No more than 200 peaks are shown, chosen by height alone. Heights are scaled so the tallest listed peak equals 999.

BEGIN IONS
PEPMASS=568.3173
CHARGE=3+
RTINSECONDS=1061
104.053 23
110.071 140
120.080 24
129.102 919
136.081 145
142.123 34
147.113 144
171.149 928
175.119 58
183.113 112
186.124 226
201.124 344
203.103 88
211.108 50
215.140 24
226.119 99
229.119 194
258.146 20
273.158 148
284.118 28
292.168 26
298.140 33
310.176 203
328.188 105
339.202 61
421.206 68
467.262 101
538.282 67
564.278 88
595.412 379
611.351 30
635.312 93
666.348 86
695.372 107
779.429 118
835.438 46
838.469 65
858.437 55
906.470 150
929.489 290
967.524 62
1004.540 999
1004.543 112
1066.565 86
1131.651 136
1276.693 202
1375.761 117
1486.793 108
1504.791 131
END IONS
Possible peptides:
* VIDVSGKPQIQVEYK - 0.80
* VVEVSGKPQIQVEYK - 0.10
Annotation for the first candidate:
129.102,y1-H2O
147.113,y1
211.108,y3-H2O(2+)
273.158,SGK internal
310.176,y2
328.188,b3
339.202,PQI internal
421.206,y3-H2O
467.262,PQIQ internal
538.282,y4
666.348,y5
695.372,PQIQVE internal
779.429,y6
1004.540,y8
1276.693,y11
1375.761,y12

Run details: Protein digestion was performed with trypsin.